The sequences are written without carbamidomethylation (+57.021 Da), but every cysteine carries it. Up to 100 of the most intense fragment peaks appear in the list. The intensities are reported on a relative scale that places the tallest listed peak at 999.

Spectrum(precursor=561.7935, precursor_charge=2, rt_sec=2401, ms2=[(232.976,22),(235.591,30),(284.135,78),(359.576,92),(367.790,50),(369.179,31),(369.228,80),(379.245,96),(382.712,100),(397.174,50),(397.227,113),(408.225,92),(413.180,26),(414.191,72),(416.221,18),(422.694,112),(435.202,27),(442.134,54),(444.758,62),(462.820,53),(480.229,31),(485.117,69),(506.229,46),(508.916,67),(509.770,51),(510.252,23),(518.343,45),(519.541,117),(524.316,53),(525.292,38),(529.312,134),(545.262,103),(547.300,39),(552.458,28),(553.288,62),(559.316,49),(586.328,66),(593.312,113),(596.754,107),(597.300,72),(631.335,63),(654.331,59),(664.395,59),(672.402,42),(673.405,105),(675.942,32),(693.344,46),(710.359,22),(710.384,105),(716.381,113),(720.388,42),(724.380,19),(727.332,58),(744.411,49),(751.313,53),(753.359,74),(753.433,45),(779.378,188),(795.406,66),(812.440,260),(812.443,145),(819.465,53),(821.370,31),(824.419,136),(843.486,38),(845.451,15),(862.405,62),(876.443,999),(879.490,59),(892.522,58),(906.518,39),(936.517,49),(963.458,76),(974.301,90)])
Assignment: FVPWITGM[Oxidation]R (confidence 99%)
Molecular formula: C53H79N13O12S
Monoisotopic mass: 1121.5692 Da
Error: +2.9 ppm
Matched intensity: 31%
Backbone bonds with an ion: 5 of 8
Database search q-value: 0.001
Protein match: Coenzyme Q-binding protein (CCNA_01810, A0A0H3C8V5)
Location: 30-38
Measured neutral mass: 1121.572 Da
Fragment ions:
mz,ion
480.229,y4
593.312,y5
779.378,y6
876.443,y7
744.411,b6
529.312,y5-64
812.443,y7-64
553.288,precursor-17^2
397.227,PWI internal

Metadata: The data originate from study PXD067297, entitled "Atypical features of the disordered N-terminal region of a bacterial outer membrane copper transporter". In terms of species, the sample is from Caulobacter vibrioides NA1000. The digest was prepared with trypsin. The mass spectrometer was timsTOF Pro.